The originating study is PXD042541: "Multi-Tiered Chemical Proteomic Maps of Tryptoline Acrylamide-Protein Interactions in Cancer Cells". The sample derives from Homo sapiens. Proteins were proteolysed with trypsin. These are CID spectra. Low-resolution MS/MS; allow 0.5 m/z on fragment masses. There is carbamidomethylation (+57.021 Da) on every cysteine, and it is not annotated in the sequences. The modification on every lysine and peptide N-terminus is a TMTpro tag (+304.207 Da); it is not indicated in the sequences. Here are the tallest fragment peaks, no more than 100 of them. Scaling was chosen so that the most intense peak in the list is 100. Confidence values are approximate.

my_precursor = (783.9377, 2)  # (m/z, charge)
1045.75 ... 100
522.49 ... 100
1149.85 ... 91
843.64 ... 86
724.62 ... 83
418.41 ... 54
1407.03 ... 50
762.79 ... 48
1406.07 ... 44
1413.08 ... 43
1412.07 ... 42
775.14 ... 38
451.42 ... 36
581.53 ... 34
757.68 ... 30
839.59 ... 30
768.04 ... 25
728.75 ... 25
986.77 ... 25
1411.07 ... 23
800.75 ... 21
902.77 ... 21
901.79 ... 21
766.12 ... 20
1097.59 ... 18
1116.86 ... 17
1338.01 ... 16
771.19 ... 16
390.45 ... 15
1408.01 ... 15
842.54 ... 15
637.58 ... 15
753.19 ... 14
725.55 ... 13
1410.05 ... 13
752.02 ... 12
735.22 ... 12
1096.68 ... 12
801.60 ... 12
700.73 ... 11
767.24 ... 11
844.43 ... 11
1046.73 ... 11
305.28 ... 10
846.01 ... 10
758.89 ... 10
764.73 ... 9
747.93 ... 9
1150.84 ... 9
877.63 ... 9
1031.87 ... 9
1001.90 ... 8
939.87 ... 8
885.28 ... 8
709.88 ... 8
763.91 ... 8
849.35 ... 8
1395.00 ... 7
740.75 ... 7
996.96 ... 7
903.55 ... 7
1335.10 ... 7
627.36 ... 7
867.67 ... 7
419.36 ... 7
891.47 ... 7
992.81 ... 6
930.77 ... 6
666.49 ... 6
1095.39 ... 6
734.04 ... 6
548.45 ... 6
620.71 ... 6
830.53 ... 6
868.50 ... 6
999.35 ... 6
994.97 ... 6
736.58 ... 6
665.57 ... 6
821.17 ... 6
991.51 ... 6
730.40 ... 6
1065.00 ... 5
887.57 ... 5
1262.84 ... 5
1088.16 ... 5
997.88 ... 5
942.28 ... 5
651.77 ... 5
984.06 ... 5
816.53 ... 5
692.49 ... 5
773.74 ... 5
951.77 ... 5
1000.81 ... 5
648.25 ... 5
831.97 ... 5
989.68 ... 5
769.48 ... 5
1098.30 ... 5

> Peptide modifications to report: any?
No, nothing to report.

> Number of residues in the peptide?
8 residues.

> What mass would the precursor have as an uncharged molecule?
Computed: 1565.861 Da. Method: (m/z − 1.00728) × 2.

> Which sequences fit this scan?
IYFDSDAK
Reliability: firm
Competing matches: nothing close

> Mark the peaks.
390.45 (a1), 418.41 (b1), 419.36 (b1 M+1), 451.42 (y1), 522.49 (y2), 581.53 (b2), 637.58 (y3), 700.73 (a3), 724.62 (y4), 725.55 (y4 M+1), 728.75 (b3), 775.14 (precursor-H2O^2), 839.59 (y5), 843.64 (b4), 930.77 (b5), 986.77 (y6), 1045.75 (b6), 1046.73 (b6 M+1), 1116.86 (b7), 1149.85 (y7), 1150.84 (y7 M+1)

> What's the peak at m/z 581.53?
m/z 581.53, ion b2, the first 2 residues (IY), charge 1+.

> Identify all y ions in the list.
y1, y2, y3, y4, y5, y6 and y7.